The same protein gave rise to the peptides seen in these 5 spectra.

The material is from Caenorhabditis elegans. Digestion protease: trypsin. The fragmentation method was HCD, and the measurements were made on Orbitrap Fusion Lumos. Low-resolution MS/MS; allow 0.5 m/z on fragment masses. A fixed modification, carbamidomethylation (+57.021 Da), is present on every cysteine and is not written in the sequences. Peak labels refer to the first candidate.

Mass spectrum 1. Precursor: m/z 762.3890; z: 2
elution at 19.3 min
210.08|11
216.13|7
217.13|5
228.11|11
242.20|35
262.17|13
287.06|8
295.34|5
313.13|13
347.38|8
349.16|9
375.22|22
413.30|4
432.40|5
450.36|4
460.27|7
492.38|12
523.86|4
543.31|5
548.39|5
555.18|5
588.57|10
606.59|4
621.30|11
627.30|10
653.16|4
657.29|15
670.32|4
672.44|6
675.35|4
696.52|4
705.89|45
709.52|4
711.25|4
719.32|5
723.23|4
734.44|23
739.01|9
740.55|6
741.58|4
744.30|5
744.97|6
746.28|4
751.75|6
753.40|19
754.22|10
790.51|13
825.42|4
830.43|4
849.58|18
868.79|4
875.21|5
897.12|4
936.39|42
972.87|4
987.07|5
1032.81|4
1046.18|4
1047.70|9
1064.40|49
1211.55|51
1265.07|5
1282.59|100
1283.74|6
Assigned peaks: [(262.17, "y2"), (492.38, "y4"), (621.30, "y5"), (734.44, "y6"), (849.58, "y7"), (936.39, "y8"), (1064.40, "y9"), (1211.55, "y10"), (1282.59, "y11"), (705.89, "y12(2+)"), (242.20, "b2"), (313.13, "b3"), (460.27, "b4"), (588.57, "b5"), (675.35, "b6"), (790.51, "b7"), (295.34, "b3-18"), (657.29, "b6-18"), (432.40, "a4"), (753.40, "p-18(2+)"), (1283.74, "y11 iso1")]
First choice: LKAFQSDLETESR, 0.99

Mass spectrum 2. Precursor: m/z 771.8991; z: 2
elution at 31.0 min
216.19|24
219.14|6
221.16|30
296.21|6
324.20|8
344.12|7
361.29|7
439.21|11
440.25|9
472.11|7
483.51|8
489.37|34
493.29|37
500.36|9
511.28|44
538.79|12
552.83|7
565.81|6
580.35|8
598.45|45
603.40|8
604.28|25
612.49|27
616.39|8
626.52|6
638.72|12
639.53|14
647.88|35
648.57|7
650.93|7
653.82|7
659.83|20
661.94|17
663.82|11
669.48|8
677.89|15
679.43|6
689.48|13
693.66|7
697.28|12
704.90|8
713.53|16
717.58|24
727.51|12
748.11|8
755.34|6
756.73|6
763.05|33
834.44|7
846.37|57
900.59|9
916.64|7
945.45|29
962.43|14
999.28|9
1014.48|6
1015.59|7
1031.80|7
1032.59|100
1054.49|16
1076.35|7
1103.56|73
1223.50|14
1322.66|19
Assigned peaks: [(361.29, "y2"), (489.37, "y3"), (604.28, "y4"), (846.37, "y6"), (945.45, "y7"), (1032.59, "y8"), (1103.56, "y9"), (616.39, "y10(2+)"), (659.83, "y11(2+)"), (440.25, "b4"), (511.28, "b5"), (598.45, "b6"), (697.28, "b7"), (1054.49, "b10"), (344.12, "y2-17"), (1014.48, "y8-18"), (1015.59, "y8-17"), (650.93, "y11-18(2+)"), (493.29, "b5-18"), (580.35, "b6-18"), (679.43, "b7-18"), (669.48, "a7"), (763.05, "p-18(2+)")]
First choice: [Gln->pyro-Glu]-QLSKASVELDQWR, 0.99

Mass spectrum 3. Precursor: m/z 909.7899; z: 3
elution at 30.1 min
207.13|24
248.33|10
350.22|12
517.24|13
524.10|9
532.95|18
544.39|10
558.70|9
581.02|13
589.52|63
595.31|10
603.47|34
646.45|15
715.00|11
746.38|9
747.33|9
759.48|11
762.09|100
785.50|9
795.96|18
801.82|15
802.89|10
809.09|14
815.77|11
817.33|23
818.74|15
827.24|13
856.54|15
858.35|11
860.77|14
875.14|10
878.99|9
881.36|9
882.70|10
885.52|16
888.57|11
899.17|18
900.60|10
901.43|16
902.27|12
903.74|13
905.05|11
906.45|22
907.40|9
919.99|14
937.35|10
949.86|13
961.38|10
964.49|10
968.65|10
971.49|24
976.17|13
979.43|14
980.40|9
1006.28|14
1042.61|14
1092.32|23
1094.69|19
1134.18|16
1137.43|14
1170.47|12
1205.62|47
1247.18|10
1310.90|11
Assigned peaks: [(248.33, "y2"), (517.24, "y5"), (646.45, "y6"), (759.48, "y7"), (979.43, "y9"), (1094.69, "y10"), (762.09, "y14(2+)"), (818.74, "y15(2+)"), (1247.18, "y22(2+)"), (350.22, "b3"), (906.45, "b8"), (1205.62, "b10"), (603.47, "b10(2+)"), (817.33, "b14(2+)"), (875.14, "b15(2+)"), (976.17, "b17-18(2+)"), (207.13, "a2"), (961.38, "y17(2+) or y9-18"), (907.40, "b8 iso1"), (980.40, "y9 iso1")]
First choice: AYDSKKNVWIPDSEDGYIEGVITK, 0.99

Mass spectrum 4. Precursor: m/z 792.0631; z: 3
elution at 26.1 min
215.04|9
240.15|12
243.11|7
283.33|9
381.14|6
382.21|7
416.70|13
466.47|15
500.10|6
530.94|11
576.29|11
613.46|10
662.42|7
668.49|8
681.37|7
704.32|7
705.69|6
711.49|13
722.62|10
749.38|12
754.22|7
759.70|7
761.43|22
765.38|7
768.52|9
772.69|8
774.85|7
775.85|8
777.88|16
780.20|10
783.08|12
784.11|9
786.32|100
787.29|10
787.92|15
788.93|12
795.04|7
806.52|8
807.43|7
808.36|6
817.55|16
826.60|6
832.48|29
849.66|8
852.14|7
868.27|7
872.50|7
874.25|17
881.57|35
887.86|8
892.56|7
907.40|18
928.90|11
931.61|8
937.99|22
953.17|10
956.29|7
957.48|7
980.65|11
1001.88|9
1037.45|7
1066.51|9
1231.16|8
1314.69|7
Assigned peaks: [(576.29, "y5"), (704.32, "y6"), (761.43, "y7"), (381.14, "y7(2+)"), (832.48, "y8"), (416.70, "y8(2+)"), (931.61, "y9"), (466.47, "y9(2+)"), (530.94, "y10(2+)"), (817.55, "y15(2+)"), (881.57, "y16(2+)"), (937.99, "y17(2+)"), (1001.88, "y18(2+)"), (668.49, "y18(3+)"), (1066.51, "y19(2+)"), (711.49, "y19(3+)"), (749.38, "y20(3+)"), (243.11, "b2"), (500.10, "b4"), (613.46, "b5"), (1314.69, "b11"), (722.62, "b12(2+)"), (872.50, "y16-18(2+)"), (215.04, "a2"), (786.32, "p-18(3+)")]
First choice: ELEQLKESIEDEVAGKNEASR, 0.99

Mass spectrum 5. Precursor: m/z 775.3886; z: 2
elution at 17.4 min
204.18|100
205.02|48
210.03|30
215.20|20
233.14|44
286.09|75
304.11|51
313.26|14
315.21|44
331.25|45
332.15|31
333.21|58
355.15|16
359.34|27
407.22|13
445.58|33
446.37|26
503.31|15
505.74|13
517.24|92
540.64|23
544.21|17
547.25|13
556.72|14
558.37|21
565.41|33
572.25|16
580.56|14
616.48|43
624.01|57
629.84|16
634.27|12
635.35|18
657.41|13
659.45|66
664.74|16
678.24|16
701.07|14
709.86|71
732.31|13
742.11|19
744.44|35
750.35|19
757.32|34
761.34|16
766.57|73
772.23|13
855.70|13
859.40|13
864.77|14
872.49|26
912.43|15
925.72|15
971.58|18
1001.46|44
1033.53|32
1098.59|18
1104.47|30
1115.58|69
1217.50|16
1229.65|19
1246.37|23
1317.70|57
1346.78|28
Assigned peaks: [(204.18, "y2"), (333.21, "y3"), (517.24, "y5"), (616.48, "y6"), (744.44, "y7"), (872.49, "y8"), (1001.46, "y9"), (1115.58, "y10"), (558.37, "y10(2+)"), (624.01, "y11(2+)"), (1317.70, "y12"), (659.45, "y12(2+)"), (709.86, "y13(2+)"), (233.14, "b2"), (304.11, "b3"), (678.24, "b6"), (1033.53, "b9"), (1104.47, "b10"), (1217.50, "b11"), (1346.78, "b12"), (315.21, "y3-18"), (1098.59, "y10-17"), (1229.65, "y11-17"), (286.09, "b3-18"), (407.22, "a4"), (766.57, "p-18(2+)")]
First choice: MTAMNEQKVALEGK, 0.99

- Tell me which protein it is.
  Myosin-2 (myo-2, P12845).